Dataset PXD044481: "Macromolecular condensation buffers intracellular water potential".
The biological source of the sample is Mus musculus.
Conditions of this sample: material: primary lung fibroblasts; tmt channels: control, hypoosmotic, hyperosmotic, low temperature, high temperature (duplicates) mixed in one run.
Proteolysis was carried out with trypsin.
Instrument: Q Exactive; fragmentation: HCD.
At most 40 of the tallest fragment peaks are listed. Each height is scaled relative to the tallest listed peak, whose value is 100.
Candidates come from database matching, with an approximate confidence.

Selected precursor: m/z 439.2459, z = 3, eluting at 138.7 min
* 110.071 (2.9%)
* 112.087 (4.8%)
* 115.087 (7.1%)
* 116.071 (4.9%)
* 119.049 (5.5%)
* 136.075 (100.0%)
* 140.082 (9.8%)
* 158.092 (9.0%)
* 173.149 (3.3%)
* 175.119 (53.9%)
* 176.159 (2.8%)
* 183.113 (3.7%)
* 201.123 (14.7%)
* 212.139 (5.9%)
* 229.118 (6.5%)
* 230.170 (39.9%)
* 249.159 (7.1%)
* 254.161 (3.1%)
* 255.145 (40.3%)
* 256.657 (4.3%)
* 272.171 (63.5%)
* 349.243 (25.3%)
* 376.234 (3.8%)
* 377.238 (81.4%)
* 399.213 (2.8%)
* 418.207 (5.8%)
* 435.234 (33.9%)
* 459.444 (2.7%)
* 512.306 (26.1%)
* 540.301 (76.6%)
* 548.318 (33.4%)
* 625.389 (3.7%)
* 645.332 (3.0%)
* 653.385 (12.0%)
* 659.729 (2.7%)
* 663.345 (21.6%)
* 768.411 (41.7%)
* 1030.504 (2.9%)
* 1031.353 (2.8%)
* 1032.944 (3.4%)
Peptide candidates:
1. (+229.16)-FYLDLYPR [99%]
Monoisotopic mass: 1314.7175 Da
Precursor mass error: -1.2 ppm
Share of listed intensity explained: 90%
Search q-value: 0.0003
Peak assignments: 112.087 imm R-NH3; 136.075 imm Y; 158.092 y1-NH3; 175.119 y1; 201.123 LD-CO internal; 229.118 LD internal; 230.170 tag ion; 254.161 y2-H2O; 255.145 y2-NH3; 272.171 y2; 349.243 a1; 377.238 b1; 418.207 y3-NH3; 435.234 y3; 512.306 a2; 540.301 b2; 548.318 y4; 625.389 a3; 645.332 y5-H2O; 653.385 b3; 663.345 y5; 768.411 b4